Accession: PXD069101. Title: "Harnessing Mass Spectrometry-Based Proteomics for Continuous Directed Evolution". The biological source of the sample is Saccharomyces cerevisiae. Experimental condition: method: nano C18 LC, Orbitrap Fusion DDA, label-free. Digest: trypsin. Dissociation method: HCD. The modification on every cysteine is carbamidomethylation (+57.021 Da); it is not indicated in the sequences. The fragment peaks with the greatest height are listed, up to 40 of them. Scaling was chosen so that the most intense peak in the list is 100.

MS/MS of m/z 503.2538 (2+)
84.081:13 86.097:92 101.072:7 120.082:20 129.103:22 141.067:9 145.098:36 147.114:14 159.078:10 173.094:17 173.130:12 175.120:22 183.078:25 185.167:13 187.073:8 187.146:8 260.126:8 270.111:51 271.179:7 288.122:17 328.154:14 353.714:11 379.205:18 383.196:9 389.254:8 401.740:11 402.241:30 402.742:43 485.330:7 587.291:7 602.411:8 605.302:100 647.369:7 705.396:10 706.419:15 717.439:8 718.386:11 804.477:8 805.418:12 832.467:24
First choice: (ac)-SASIPETMK
Estimated confidence: confident
Other possibilities: none found
Modifications: acetylation on the N-terminus
Calculated monoisotopic mass: 1004.4848 Da
Mass error: +8.1 ppm
Explained intensity: 58%
Bonds covered: 5 of 8
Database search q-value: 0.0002
Protein: Uncharacterized protein YNL134C (YNL134C, P53912)
Stretches of unproven order: S1-A2, P5-E6, T7-M8
Assigned peaks:
84.081 13 Imm-K-NH3
86.097 92 Imm-L/I
101.072 7 ?
120.082 20 ?
129.103 22 y1-H2O
141.067 9 internal AS-H2O
145.098 36 ?
147.114 14 y1
159.078 10 internal AS
173.094 17 a2
173.130 12 ?
175.120 22 ?
183.078 25 b2-H2O
185.167 13 ?
187.073 8 ?
187.146 8 ?
260.126 8 a3
270.111 51 b3-H2O
271.179 7 ?
288.122 17 b3
328.154 14 internal PET
353.714 11 ?
379.205 18 y3
383.196 9 b4-H2O
389.254 8 ?
401.740 11 ?
402.241 30 ?
402.742 43 ?
485.330 7 ?
587.291 7 y5-H2O
602.411 8 ?
605.302 100 y5
647.369 7 ?
705.396 10 ?
706.419 15 ?
717.439 8 ?
718.386 11 y6
804.477 8 ?
805.418 12 y7
832.467 24 ?